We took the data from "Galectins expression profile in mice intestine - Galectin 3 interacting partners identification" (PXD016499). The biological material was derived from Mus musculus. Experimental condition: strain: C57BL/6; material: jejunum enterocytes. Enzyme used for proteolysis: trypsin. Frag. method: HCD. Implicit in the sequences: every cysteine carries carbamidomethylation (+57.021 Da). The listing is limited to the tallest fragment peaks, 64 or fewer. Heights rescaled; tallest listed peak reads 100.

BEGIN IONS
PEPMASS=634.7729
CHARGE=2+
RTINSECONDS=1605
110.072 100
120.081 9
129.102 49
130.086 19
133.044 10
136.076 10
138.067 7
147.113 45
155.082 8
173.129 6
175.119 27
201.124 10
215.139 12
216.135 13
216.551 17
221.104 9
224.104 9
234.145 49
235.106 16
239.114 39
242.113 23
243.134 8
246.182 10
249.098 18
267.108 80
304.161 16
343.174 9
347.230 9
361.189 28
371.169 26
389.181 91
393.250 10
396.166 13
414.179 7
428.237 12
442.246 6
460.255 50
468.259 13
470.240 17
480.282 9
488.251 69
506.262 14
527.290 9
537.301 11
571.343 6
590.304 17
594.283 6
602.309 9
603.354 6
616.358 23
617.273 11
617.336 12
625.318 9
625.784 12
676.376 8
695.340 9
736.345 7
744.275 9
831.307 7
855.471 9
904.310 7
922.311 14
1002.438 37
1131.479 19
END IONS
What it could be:
* HEFCTSCISK, 99%
Molecular formula: C52H81N15O18S2
Calculated mass: 1267.5325 Da
Precursor error: -1.0 ppm
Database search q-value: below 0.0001
Source protein: E3 ubiquitin-protein ligase DTX3L (Dtx3l, Q3UIR3)
Position in protein: 587-596
Assigned peaks:
mz,ion
147.113,y1 +K
234.145,y2 +S
347.230,y3 +I
695.340,y6 +TSC
1002.438,y8 +FC
1131.479,y9 +E
267.108,b2 +HE
414.179,b3 +F
922.311,b7
129.102,y1-18
130.086,y1-17
216.135,y2-18
249.098,b2-18
396.166,b3-18
744.275,b6-18
904.310,b7-18
239.114,a2
110.072,immonium H
120.081,immonium F
133.044,immonium C(cam)